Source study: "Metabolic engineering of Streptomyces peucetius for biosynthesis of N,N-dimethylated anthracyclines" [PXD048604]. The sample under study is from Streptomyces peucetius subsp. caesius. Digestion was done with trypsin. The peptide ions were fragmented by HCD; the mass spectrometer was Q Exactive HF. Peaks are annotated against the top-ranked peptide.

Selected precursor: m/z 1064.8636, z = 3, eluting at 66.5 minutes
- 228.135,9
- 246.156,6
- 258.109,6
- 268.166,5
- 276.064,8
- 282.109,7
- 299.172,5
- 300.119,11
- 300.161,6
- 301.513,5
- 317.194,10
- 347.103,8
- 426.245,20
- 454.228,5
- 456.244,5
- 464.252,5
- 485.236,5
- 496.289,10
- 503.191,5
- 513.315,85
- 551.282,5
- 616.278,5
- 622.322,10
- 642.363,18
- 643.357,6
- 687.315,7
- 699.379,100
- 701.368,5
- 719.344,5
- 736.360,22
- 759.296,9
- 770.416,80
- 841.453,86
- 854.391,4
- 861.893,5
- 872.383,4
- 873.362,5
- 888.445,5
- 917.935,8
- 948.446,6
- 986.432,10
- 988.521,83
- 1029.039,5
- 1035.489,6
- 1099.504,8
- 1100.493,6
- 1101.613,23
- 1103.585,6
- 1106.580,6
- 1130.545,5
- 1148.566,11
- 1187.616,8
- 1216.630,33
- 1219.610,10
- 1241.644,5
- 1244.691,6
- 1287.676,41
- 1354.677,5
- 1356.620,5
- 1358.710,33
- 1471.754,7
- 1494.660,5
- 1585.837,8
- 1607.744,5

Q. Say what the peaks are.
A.
y2 +AR	246.156
y3 +A	317.194
y5 +PV	513.315
y6 +E	642.363
y7 +G	699.379
y8 +A	770.416
y9 +A	841.453
y10 +F	988.521
y11 +L	1101.613
y12 +D	1216.630
y13 +A	1287.676
y14 +A	1358.710
y16 +NL	1585.837
b4	464.252
b5 +S	551.282
b6 +A	622.322
b7 +N	736.360
b9 +PD	948.446
b10 +S	1035.489
b11 +L	1148.566
b12 +A	1219.610
b14 +C[Carbamidomethyl]D	1494.660
b15 +L	1607.744
b17^2 +NL	917.935
y5-NH3	496.289
b7-NH3	719.344
b11-H2O	1130.545
internal LN	228.135
internal AAD	258.109
internal PVA	268.166
internal C[Carbamidomethyl]D	276.064
internal PDS-H2O	282.109
internal NLA	299.172
internal PDS	300.119
internal AC[Carbamidomethyl]D	347.103
internal DLNL	456.244
internal C[Carbamidomethyl]DLN	503.191

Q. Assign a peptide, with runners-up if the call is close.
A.
1. AKYTSANPDSLAC[Carbamidomethyl]DLNLAADLFAAGEPVAAR (confidence 0.99)

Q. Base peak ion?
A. m/z: 699.379 | Ion: y7 | Description: the last 7 residues (GEPVAAR), charge 1+